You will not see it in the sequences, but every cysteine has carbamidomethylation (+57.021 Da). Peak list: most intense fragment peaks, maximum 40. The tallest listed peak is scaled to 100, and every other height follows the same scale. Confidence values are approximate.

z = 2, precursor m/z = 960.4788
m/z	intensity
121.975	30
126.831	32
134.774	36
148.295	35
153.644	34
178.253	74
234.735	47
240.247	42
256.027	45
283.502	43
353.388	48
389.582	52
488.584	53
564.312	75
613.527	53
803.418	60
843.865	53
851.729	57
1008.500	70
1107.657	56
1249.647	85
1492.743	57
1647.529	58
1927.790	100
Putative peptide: DAQIGWIQTVEDLHER(+10) 0.90
Modifications: a heavy SILAC label on R16; Elemental formula: C77[13C]6H128N20[15N]4O28; Calculated monoisotopic mass: 1918.9413 Da; Error: +0.9 ppm; Protein match: Rab3 GTPase-activating protein non-catalytic subunit (RAB3GAP2, Q9H2M9); Position in protein: 427-442; Taxon: Homo sapiens
Ions assigned:
564.312 → y4
803.418 → y13++
1008.500 → y8
1249.647 → y10
1492.743 → y12

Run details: The analysed material came from Homo sapiens. Conditions of this sample: strain: Jurkat T cells with heavy-labelled Raji B cells; material: PD-1-OST affinity-purified complexes from cell lysate; extract: Strep-Tactin affinity purification. The digest was prepared with trypsin. These spectra were measured on Orbitrap Fusion Lumos. Peaks come from MaxQuant's processed lists, in which most multiply charged fragments are given as 1+.